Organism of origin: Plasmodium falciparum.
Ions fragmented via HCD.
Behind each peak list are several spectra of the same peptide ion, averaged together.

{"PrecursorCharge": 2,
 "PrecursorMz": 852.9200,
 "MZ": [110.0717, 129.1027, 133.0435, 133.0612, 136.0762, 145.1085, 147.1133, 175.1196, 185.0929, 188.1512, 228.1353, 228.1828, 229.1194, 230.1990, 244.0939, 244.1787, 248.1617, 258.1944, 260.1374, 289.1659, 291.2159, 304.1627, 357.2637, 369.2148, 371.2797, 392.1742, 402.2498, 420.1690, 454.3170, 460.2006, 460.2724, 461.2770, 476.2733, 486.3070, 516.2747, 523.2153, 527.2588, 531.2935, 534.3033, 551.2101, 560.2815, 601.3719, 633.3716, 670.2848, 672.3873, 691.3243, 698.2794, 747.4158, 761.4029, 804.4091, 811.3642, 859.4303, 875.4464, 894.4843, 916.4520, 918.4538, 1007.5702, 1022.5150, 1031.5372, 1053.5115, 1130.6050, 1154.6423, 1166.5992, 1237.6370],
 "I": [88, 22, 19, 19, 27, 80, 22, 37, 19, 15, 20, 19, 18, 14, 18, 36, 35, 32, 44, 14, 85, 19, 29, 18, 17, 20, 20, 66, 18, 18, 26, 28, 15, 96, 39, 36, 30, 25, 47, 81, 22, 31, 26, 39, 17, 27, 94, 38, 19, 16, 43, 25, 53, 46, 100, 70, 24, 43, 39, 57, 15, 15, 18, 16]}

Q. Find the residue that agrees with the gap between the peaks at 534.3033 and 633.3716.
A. A gap of 99.0683 fits valine (V), residue mass 99.0684.

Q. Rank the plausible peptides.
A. [+144.1021]-DC[+57.0215]MFLFNVENK[+144.1021] (confidence 99%)

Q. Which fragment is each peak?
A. y1 291.2159 | y3 534.3033 | y4 633.3716 | y5 747.4158 | y6 894.4843 | y7 1007.5702 | y8 1154.6423 | b1 260.1374 | b2 420.1690 | b3 551.2101 | b4 698.2794 | b5 811.3642 | a2 392.1742 | a3 523.2153 | a4 670.2848 | imm C(cam) 133.0435 | tag ion 145.1085

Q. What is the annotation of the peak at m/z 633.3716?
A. m/z 633.3716 = y4; the last 4 residues (VENK), charge 1+.

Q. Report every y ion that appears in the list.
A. y1, y3, y4, y5, y6, y7 and y8.

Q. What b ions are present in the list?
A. b1, b2, b3, b4 and b5.